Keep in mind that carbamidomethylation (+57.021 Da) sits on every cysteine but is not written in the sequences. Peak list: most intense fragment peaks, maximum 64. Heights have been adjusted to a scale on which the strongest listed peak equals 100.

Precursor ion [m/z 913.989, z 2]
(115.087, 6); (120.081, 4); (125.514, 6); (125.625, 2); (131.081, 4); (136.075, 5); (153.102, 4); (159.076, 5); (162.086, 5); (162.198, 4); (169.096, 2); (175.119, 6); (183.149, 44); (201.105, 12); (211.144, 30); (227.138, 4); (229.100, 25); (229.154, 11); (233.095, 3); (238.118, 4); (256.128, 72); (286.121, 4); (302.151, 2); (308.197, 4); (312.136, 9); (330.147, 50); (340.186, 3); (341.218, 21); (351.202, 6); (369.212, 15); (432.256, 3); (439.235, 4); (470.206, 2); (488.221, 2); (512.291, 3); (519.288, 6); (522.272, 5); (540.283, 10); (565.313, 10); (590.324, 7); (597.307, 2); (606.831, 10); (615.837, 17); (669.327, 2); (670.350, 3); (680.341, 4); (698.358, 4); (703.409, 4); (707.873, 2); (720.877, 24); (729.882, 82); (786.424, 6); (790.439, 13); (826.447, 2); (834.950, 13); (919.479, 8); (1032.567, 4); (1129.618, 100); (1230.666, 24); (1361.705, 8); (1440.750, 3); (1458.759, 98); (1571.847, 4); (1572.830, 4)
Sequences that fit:
1. SAPLPMTPLESLASSAVR 99%
Mods: none
Formula: C79H135N21O26S
Theoretical neutral mass: 1825.9608 Da
Backbone bonds with an ion: 14 of 17
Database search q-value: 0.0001
Stretches of unproven order: S1-A2, S15-V17
Fragment assignments:
(115.087, 6) unknown; (120.081, 4) unknown; (125.514, 6) unknown; (125.625, 2) unknown; (131.081, 4) a2; (136.075, 5) unknown; (153.102, 4) unknown; (159.076, 5) b2; (162.086, 5) unknown; (162.198, 4) unknown; (169.096, 2) int(AP); (175.119, 6) y1; (183.149, 44) int(PL-CO); (201.105, 12) int(PM-CO); (211.144, 30) int(PL); (227.138, 4) unknown; (229.100, 25) int(PM); (229.154, 11) unknown; (233.095, 3) int(MT); (238.118, 4) b3-H2O; (256.128, 72) b3; (286.121, 4) unknown; (302.151, 2) unknown; (308.197, 4) int(PLP); (312.136, 9) int(PMT-H2O); (330.147, 50) int(PMT); (340.186, 3) int(PLE); (341.218, 21) a4; (351.202, 6) b4-H2O; (369.212, 15) b4; (432.256, 3) y4; (439.235, 4) int(PLPM); (470.206, 2) unknown; (488.221, 2) unknown; (512.291, 3) unknown; (519.288, 6) y5; (522.272, 5) unknown; (540.283, 10) int(PLPMT); (565.313, 10) y11(2+); (590.324, 7) y6; (597.307, 2) b6; (606.831, 10) y12-H2O(2+); (615.837, 17) y12(2+); (669.327, 2) int(PMTPLE); (670.350, 3) unknown; (680.341, 4) b7-H2O; (698.358, 4) b7; (703.409, 4) y7; (707.873, 2) unknown; (720.877, 24) y14-H2O(2+); (729.882, 82) y14(2+); (786.424, 6) y15(2+); (790.439, 13) y8; (826.447, 2) unknown; (834.950, 13) y16(2+); (919.479, 8) y9; (1032.567, 4) y10; (1129.618, 100) y11; (1230.666, 24) y12; (1361.705, 8) y13; (1440.750, 3) y14-H2O; (1458.759, 98) y14; (1571.847, 4) y15; (1572.830, 4) unknown

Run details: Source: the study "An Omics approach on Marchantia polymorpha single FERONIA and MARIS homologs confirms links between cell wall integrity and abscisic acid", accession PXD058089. Sample origin: Marchantia polymorpha. The sample: run type: fraction series; material: thallus with rhizoids; pooled conditions: Tak-1, Tak-2, Mpfer-1, Mpmri-1; extract: strong cation exchange fractionation; fraction: SCX fraction 7. Protein digestion was performed with trypsin. These are HCD spectra acquired on Q Exactive Plus.